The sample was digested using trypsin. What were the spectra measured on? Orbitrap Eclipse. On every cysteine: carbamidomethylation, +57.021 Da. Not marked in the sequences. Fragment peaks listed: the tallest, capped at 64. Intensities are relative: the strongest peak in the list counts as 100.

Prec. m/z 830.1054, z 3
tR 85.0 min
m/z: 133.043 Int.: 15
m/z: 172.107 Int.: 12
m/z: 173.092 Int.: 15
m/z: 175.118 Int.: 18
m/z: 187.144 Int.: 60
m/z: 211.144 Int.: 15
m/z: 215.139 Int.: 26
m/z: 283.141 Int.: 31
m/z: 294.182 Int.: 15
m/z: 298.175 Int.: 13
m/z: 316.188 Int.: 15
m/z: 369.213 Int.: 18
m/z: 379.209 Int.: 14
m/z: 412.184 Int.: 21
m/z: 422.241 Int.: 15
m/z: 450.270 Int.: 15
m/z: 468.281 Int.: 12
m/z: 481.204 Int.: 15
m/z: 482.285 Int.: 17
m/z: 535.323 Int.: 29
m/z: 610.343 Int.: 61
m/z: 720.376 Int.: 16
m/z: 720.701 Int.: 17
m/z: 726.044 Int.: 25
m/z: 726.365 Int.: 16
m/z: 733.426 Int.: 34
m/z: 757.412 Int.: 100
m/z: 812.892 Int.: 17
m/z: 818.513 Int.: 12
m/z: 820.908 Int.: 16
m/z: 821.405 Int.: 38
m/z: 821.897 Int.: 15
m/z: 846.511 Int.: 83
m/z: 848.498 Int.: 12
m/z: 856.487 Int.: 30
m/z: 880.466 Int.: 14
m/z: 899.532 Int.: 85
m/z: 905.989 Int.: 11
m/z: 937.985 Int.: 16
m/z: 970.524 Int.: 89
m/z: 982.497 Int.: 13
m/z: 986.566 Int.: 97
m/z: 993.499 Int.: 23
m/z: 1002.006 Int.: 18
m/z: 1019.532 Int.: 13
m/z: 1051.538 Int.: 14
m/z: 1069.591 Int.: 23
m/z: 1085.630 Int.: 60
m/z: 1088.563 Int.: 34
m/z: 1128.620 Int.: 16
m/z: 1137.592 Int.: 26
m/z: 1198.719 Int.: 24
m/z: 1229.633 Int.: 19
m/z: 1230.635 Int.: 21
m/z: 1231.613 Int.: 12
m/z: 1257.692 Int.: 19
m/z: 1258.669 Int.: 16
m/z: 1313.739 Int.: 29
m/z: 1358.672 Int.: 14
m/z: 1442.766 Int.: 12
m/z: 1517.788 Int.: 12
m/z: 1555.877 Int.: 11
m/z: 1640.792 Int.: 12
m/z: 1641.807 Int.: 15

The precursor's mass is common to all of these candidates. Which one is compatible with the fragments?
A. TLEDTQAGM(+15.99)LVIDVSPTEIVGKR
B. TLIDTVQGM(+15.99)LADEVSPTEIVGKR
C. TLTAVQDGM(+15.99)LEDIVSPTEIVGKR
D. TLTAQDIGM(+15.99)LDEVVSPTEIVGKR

Option C: TLTAVQDGM(+15.99)LEDIVSPTEIVGKR. Number of matched b and y ions: 8 for A, 9 for B, 16 for C and 10 for D.

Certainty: 99%
Explained peaks:
m/z 175.118: y1
m/z 899.532: y8
m/z 450.270: y8++
m/z 986.566: y9
m/z 1085.630: y10
m/z 1198.719: y11
m/z 1313.739: y12
m/z 1442.766: y13
m/z 1555.877: y14
m/z 880.466: y16++
m/z 937.985: y17++
m/z 1002.006: y18++
m/z 1051.538: y19++
m/z 1137.592: y21++
m/z 215.139: b2
m/z 316.188: b3
m/z 172.107: y3-NH3++
m/z 993.499: y18-NH3++
m/z 298.175: b3-H2O
m/z 369.213: b4-H2O
m/z 468.281: b5-H2O
m/z 187.144: a2